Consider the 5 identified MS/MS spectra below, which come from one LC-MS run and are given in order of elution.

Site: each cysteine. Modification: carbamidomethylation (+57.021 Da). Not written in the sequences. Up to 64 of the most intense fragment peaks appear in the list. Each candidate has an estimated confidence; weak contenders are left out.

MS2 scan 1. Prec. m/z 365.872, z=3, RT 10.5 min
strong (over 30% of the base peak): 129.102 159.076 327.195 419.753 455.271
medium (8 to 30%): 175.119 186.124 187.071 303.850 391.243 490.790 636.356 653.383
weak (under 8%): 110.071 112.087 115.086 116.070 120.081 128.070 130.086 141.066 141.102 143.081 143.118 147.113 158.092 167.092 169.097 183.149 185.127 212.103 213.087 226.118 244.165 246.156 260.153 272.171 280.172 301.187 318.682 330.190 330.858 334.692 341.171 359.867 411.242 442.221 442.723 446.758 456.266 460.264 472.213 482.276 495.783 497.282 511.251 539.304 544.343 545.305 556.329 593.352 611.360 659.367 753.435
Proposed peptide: DAAGKPQRPR
How sure: 0.99
Lower-ranked matches: none in contention
Molecular formula: C45H78N18O14 | Theoretical neutral mass: 1094.5945 Da | Share of listed intensity explained: 73% | Observed mass: 1094.594 Da
Marked peaks:
- y1, 175.12
- y2, 272.17
- y4, 556.33
- y5, 653.38
- y5^2+, 327.20
- y6^2+, 391.24
- y7^2+, 419.75
- y7^3+, 280.17
- y8^2+, 455.27
- y8^3+, 303.85
- y9^2+, 490.79
- b2, 187.07
- y1-17, 158.09
- y3-17, 411.24
- y4-17, 539.30
- y5-17, 636.36
- y5-17^2+, 318.68
- y8-17^2+, 446.76
- y9-17^2+, 482.28
- a2, 159.08
- prec-18^3+, 359.87
- int. AA-28, 115.09
- int. AA, 143.08
- int. GK, 186.12
- int. PQ, 226.12
- R-17 immonium, 112.09

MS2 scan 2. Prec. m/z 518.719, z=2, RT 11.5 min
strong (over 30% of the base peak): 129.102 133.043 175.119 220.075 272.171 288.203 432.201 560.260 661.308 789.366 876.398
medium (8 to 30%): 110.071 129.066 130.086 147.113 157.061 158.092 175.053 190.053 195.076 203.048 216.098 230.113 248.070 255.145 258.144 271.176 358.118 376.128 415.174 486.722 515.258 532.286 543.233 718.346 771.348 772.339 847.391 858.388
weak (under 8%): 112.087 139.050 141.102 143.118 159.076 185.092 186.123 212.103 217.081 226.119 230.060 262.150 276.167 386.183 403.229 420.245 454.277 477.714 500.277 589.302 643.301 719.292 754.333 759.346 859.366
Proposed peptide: CSQTQCPR
How sure: 0.99
Lower-ranked matches: none in contention
Molecular formula: C38H65N15O15S2 | Theoretical neutral mass: 1035.4226 Da | Share of listed intensity explained: 62% | Observed mass: 1035.423 Da
Marked peaks:
- y1, 175.12
- y2, 272.17
- y3, 432.20
- y4, 560.26
- y5, 661.31
- y6, 789.37
- y7, 876.40
- b2, 248.07
- b3, 376.13
- y1-17, 158.09
- y2-17, 255.15
- y3-17, 415.17
- y4-17, 543.23
- y5-18, 643.30
- y6-18, 771.35
- y6-17, 772.34
- y6-18^2+, 386.18
- y7-18, 858.39
- y7-17, 859.37
- b2-18, 230.06
- b3-18, 358.12
- a1, 133.04
- a2, 220.08
- int. QT-18, 212.10
- int. SQ, 216.10
- int. QT, 230.11
- R-17 immonium, 112.09

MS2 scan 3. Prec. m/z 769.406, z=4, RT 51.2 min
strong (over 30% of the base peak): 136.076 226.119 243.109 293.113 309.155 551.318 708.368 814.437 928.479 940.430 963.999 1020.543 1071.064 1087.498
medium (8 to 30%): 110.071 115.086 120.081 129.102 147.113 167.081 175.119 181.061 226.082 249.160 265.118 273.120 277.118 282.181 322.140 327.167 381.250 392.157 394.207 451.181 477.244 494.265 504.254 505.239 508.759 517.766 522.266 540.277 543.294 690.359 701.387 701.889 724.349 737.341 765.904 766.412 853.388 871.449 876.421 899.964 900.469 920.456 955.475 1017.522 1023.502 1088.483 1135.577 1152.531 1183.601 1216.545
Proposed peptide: QNPSLPAPQTLAGGNPETAQPHAGTLPRPR picked at isotope +1
How sure: 0.90
Lower-ranked matches: none in contention
Molecular formula: C132H213N43O42 | Theoretical neutral mass: 3072.5853 Da | Share of listed intensity explained: 51% | Observed mass: 3073.595 Da (M+1 peak)
Marked peaks:
- y1, 175.12
- y10^2+, 551.32
- y13^2+, 701.39
- y14^2+, 765.90
- y15^2+, 814.44
- y15^3+, 543.29
- y17^2+, 899.96
- y18^2+, 928.48
- y19^2+, 964.00
- y20^2+, 1020.54
- y21^2+, 1071.06
- b2, 243.11
- b5, 540.28
- b7, 708.37
- b2-17, 226.08
- b5-18, 522.27
- b7-18, 690.36
- int. PQ, 226.12
- int. LPA, 282.18
- int. PQT-18, 309.16
- int. PQT, 327.17
- int. PAPQ, 394.21
- H immonium, 110.07
- y13^2+ isotope, 701.89
- y14^2+ isotope, 766.41
- y17^2+ isotope, 900.47

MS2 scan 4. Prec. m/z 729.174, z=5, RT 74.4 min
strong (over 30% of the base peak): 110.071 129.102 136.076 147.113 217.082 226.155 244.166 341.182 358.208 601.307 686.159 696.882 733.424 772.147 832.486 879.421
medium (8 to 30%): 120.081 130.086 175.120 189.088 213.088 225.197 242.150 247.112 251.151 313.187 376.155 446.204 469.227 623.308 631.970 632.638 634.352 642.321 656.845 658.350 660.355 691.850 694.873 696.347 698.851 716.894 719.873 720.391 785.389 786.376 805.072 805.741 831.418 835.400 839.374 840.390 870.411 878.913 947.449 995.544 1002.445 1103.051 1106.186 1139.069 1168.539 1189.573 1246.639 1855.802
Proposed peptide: TDPKDPANYILHAVLVHSGDNHGGHYVVYLNPK picked at isotope +1
How sure: 0.90
Lower-ranked matches: none in contention
Molecular formula: C165H246N46O48 | Theoretical neutral mass: 3639.8223 Da | Share of listed intensity explained: 62% | Observed mass: 3640.834 Da (M+1 peak)
Marked peaks:
- y1, 147.11
- y2, 244.17
- y3, 358.21
- y5, 634.35
- y6, 733.42
- y7, 832.49
- y8, 995.54
- y11, 1246.64
- y15^2+, 835.40
- y16^2+, 878.91
- y17^2+, 947.45
- y17^3+, 631.97
- y20^2+, 1103.05
- y22^3+, 805.07
- b2, 217.08
- b8, 839.37
- b9, 1002.45
- y1-18, 129.10
- y1-17, 130.09
- y2-18, 226.16
- y3-17, 341.18
- y16-17^2+, 870.41
- b22-17^2+, 1189.57
- a2, 189.09
- int. DP, 213.09
- int. LH, 251.15
- int. PANY, 446.20
- int. PKDPAN, 623.31
- H immonium, 110.07
- Y immonium, 136.08
- y16^2+ isotope, 879.42

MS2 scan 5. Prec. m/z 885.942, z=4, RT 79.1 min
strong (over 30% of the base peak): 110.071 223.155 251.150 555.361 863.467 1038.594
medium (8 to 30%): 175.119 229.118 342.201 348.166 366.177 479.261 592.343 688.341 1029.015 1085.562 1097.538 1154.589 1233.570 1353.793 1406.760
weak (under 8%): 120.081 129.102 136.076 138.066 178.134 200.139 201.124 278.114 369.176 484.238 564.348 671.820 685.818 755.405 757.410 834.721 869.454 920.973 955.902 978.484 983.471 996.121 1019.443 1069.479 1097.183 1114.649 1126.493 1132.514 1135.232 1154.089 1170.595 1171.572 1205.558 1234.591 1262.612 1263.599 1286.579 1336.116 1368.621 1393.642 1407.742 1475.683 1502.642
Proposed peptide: HLDLIYNFGCHLTDDYRPGVDPALSDPVLAR picked at isotope +1
How sure: 0.90
Lower-ranked matches: none in contention
Molecular formula: C158H239N43O48S | Theoretical neutral mass: 3538.7303 Da | Share of listed intensity explained: 77% | Observed mass: 3539.739 Da (M+1 peak)
Marked peaks:
- y1, 175.12
- y5, 555.36
- y10, 1038.59
- y14, 1406.76
- y16^2+, 863.47
- y17^2+, 920.97
- y18^2+, 978.48
- y19^2+, 1029.02
- y20^2+, 1085.56
- y21^2+, 1154.09
- y23^2+, 1262.61
- y26^3+, 983.47
- b2, 251.15
- b3, 366.18
- b4, 479.26
- b5, 592.34
- b6, 755.41
- b7, 869.45
- b10, 1233.57
- b11^2+, 685.82
- b21^3+, 834.72
- b3-18, 348.17
- a2, 223.16
- a5, 564.35
- int. LS, 201.12
- int. LD, 229.12
- int. YN, 278.11
- int. LDL, 342.20
- int. PGVD, 369.18
- int. PALSD, 484.24
- H immonium, 110.07
- F immonium, 120.08
- Y immonium, 136.08
- y21^2+ isotope, 1154.59

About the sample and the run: This one is from Homo sapiens. Conditions of this sample: clinical group: histologically normal; time: adult; material: B cells; extract: SDS-PAGE gel protein fractionation; method: gel fractionation, LTQ Orbitrap Elite; fraction: 07. For digestion, trypsin was used. Acquired with HCD fragmentation.